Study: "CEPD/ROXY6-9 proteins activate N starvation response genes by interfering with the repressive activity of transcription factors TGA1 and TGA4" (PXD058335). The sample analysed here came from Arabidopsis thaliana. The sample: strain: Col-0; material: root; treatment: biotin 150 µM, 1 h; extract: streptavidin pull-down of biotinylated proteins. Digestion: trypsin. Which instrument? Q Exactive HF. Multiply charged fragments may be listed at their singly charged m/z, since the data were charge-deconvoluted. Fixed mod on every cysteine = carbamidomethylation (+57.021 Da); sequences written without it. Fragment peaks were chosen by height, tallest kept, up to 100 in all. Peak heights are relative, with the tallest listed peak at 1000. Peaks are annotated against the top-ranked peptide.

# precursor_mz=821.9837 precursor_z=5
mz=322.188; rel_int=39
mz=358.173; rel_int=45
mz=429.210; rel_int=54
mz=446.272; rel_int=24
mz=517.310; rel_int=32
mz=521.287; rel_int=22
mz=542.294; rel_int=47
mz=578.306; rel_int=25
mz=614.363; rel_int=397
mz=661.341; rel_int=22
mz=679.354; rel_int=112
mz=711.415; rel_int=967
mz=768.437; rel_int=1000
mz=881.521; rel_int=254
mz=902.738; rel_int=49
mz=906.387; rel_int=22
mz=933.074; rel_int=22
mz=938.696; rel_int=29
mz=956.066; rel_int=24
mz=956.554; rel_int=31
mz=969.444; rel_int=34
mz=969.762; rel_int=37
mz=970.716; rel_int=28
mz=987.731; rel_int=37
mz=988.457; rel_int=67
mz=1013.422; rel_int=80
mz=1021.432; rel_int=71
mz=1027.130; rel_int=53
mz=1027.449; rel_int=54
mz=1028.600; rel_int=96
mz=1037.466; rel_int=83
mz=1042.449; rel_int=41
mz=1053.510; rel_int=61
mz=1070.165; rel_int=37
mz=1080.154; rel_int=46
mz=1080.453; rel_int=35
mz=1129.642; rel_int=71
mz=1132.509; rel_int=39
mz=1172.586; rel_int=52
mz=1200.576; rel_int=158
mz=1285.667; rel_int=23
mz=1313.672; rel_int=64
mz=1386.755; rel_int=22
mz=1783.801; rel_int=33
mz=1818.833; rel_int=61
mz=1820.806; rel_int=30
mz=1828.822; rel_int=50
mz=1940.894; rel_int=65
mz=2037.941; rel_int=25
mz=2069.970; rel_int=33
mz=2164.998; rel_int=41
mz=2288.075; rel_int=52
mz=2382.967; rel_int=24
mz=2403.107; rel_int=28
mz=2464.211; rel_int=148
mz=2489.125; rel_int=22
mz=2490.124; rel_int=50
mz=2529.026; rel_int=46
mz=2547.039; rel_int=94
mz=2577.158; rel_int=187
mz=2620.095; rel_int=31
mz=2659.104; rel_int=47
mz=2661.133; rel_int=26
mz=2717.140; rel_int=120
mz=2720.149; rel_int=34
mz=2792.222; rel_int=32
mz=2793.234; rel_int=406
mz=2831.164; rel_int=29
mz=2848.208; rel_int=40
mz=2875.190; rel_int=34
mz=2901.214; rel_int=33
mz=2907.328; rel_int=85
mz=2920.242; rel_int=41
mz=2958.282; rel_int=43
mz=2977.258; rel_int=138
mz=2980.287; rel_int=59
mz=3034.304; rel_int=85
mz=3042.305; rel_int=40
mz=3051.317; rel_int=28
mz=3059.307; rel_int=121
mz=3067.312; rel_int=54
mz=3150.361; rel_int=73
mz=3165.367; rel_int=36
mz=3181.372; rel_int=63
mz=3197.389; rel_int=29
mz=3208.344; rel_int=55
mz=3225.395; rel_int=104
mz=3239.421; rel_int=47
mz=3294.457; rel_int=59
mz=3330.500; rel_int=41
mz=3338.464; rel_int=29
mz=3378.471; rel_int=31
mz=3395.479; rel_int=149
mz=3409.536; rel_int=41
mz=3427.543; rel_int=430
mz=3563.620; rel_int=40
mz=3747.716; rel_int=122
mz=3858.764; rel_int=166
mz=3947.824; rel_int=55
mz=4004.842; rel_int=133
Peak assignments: 768.437 [y8], 711.415 [y7], 3427.543 [y32], 2793.234 [y26], 614.363 [y6], 881.521 [y9], 2577.158 [y24], 3858.764 [y36-H2O], 1200.576 [b12], 3395.479 [b32], 2977.258 [b28], 4004.842 [y38], 679.354 [b7], 3225.395 [b30], 1028.600 [y10], 1129.642 [y11], 1313.672 [b13], 1818.833 [b18], 1053.510 [b11], 3208.344 [b30-NH3], 3947.824 [y37], 429.210 [b5], 1172.586 [a12], 2288.075 [y21], 2490.124 [y23], 1828.822 [y17], 542.294 [b6], 358.173 [b4], 2164.998 [b21], 3409.536 [y32-H2O], 3330.500 [y31], 322.188 [int(AIH)], 2720.149 [b25], 2069.970 [y19], 517.310 [y5], 3378.471 [b32-NH3], 3338.464 [b31], 3197.389 [a30], 2403.107 [y22], 446.272 [y4], 1285.667 [a13], 661.341 [b7-H2O]
Candidate: TGAQAIHPGYGFLSESSDFAQLCEDSGLTFIGPPASAIR with a calcium ion in place of two protons (+37.947 Da); the site is not settled 0.90
Neutral mass: 4104.882 Da